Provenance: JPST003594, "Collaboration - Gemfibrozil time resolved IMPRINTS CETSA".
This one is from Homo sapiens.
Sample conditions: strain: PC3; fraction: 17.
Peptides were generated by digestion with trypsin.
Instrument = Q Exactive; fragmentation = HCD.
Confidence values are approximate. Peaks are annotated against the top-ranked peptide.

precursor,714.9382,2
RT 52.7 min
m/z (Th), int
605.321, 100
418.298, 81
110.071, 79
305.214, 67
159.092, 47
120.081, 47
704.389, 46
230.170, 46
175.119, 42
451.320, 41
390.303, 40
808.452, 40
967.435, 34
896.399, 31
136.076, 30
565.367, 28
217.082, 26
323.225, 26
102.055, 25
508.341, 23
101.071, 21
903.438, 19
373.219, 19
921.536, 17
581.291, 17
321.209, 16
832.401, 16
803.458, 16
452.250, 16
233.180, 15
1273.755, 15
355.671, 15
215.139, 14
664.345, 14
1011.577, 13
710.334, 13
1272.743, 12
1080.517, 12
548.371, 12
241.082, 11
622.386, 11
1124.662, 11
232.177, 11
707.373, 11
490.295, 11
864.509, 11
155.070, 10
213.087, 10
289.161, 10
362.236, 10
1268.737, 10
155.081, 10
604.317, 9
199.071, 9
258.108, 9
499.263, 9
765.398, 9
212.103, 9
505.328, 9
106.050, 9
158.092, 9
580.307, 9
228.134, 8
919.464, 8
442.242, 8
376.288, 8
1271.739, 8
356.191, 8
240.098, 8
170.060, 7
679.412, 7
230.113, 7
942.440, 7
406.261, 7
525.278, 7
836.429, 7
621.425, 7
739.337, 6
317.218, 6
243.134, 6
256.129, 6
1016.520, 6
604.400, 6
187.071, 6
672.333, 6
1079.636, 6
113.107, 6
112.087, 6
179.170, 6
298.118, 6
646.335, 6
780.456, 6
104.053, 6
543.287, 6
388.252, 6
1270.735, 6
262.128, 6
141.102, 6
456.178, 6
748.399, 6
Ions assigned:
451.320 → y_1 +K(+304.21)
508.341 → y_2 +G
621.425 → y_3 +I
864.509 → y_5 +EN
1011.577 → y_6 +F
418.298 → b_1 +(+304.21)-L
565.367 → b_2 +F
808.452 → b_4 +EN
921.536 → b_5 +I
604.400 → y_3-NH3
390.303 → a_1
780.456 → a_4
102.055 → Imm-E
120.081 → Imm-F
305.214 → cleaved tag
First choice: (+304.21)-LFENIGK(+304.21)
ID confidence: 0.85
Modifications: a TMTpro tag on the N-terminus and a TMTpro tag on K7; Molecular formula: C54[13C]14H111N11[15N]4O17; Calculated monoisotopic mass: 1427.8633 Da; Precursor error: -1.0 ppm; Matched intensity: 27%; Backbone bonds with an ion: 5 of 6; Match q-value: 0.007; Protein: Serine/threonine-protein kinase STK11 (STK11, Q15831); Neutral mass: 1427.862 Da